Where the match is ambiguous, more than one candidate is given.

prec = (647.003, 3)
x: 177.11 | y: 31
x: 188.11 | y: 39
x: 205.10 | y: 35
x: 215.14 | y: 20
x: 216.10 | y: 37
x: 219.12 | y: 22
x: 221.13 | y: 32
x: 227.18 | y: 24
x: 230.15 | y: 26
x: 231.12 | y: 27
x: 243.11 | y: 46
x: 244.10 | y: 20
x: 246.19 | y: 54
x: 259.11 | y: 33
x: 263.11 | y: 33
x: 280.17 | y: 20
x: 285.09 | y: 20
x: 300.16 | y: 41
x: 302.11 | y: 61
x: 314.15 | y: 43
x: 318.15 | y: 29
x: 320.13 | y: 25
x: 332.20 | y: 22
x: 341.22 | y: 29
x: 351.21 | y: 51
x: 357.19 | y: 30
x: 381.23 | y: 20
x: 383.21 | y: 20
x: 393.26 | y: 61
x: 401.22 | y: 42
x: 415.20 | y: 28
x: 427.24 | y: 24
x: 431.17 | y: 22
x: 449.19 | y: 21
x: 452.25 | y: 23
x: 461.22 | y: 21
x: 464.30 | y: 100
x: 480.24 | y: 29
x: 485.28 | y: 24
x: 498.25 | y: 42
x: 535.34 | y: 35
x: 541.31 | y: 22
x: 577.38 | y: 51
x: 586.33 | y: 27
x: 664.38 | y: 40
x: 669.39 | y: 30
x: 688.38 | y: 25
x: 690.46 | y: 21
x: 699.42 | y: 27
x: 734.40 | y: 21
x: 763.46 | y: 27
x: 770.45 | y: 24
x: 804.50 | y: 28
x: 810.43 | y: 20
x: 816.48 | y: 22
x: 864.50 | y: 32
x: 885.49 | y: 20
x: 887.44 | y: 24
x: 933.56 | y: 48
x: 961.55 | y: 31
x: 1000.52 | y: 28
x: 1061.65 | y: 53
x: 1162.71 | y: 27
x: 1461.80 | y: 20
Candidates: {"NTFDGELTKENLLAFVK": "99%"}
Calculated monoisotopic mass: 1938.0098 Da
Matched intensity: 31%
Backbone bonds with an ion: 13 of 16
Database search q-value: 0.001
Measured neutral mass: 1937.987 Da
Residues whose order the peaks leave open: N1-T2, F3-D4, V16-K17
What each peak is:
- 246.19: y2
- 393.26: y3
- 464.30: y4
- 577.38: y5
- 690.46: y6
- 804.50: y7
- 933.56: y8
- 1061.65: y9
- 1162.71: y10
- 1461.80: y13
- 216.10: b2
- 535.34: b5
- 664.38: b6
- 461.22: b4-NH3
- 188.11: a2

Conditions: The biological material was derived from Sparus aurata. The sample: material: liver (pool of three fish); time: t0 (start, 18 °C); medium: experimental feed formulation; setting: recirculating aquaculture system tanks; extract: urea/thiourea/CHAPS protein extract, filter-aided tryptic digest. The enzyme used for digestion was trypsin. MS instrument: Q-Tof Ultima. MS2 resolution: low (0.5 m/z tolerance).